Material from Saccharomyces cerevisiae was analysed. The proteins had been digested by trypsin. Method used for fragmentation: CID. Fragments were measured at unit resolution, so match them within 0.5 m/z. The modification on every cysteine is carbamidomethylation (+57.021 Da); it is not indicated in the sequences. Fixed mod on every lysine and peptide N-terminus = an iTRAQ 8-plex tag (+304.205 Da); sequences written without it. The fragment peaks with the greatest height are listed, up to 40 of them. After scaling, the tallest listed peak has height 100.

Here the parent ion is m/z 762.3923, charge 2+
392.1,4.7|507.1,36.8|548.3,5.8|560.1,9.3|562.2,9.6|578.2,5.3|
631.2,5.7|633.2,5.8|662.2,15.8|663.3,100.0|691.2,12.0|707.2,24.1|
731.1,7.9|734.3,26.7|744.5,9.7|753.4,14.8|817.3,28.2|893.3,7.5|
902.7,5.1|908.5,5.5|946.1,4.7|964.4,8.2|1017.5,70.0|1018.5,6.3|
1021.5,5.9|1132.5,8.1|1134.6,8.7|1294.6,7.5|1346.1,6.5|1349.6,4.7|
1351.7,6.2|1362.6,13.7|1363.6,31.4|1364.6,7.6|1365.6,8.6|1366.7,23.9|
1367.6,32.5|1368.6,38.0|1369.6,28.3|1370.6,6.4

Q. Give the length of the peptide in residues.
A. Length: 11 residues.

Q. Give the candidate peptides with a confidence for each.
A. SDAEWAGINTR
Estimated confidence: confident

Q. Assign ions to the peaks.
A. 392.1: b1; 507.1: b2; 560.1: y5 or b3-18; 578.2: b3; 631.2: y6; 707.2: b4; 753.4: precursor-18^2+; 817.3: y7; 893.3: b5; 964.4: b6; 1017.5: y9; 1018.5: y9 isotope; 1021.5: b7; 1132.5: y10; 1134.6: b8; 1349.6: b10

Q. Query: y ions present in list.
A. y6, y7, y9 and y10.

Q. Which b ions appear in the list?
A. b1, b2, b3, b4, b5, b6, b7, b8 and b10.